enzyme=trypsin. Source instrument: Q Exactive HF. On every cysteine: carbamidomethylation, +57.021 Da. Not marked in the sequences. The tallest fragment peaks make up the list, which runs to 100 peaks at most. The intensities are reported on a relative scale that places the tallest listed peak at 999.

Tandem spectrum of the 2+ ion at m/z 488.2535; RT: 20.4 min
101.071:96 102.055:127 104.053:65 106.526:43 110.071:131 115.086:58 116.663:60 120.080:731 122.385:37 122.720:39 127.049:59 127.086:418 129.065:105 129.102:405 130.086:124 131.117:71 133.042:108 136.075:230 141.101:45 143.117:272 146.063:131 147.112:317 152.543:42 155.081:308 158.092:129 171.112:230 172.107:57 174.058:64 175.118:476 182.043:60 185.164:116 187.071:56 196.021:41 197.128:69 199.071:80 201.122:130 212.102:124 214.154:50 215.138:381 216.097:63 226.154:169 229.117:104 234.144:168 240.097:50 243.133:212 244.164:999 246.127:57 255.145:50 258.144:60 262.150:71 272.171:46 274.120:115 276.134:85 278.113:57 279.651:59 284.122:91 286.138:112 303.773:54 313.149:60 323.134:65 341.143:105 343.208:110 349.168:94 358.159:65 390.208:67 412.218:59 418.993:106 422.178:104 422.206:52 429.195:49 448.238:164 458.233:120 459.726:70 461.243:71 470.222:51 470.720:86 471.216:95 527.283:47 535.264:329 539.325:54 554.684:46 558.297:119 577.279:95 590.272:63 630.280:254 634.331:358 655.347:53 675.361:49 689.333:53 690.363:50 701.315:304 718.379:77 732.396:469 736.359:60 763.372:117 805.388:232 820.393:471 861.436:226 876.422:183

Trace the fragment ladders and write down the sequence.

Precursor neutral mass is 974.492 Da (m/z 488.2535, charge state 2+).

y series, read from the C-terminus, beginning at water plus a proton (19.018):
y1 147.112: +128.094 = K
y2 234.144: +87.032 = S
y3 349.168: +115.024 = D
y4 448.238: +99.070 = V
y5 577.279: +129.041 = E
y6 690.363: +113.084 = L/I
y7 805.388: +115.025 = D
y8 876.422: +71.034 = A
From the end of the y ladder to the whole peptide (MH+): 99.08 = V

In the b series, reading runs from the N-terminus and begins at a proton (1.007):
b2 171.112: +170.105 = perhaps A + V, or G + L/I (order unknown)
b3 286.138: +115.026 = D

VADIEVDSK, calculated mass 974.492 Da, is the peptide that was matched. The ladders do not distinguish L from I.

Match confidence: 99%
Peak assignments: 147.112: y_1, 234.144: y_2, 349.168: y_3, 448.238: y_4, 577.279: y_5, 690.363: y_6, 805.388: y_7, 876.422: y_8, 171.112: b_2, 286.138: b_3, 129.102: y_1-18, 130.086: y_1-17, 143.117: a_2, 258.144: a_3, 102.055: imm(E)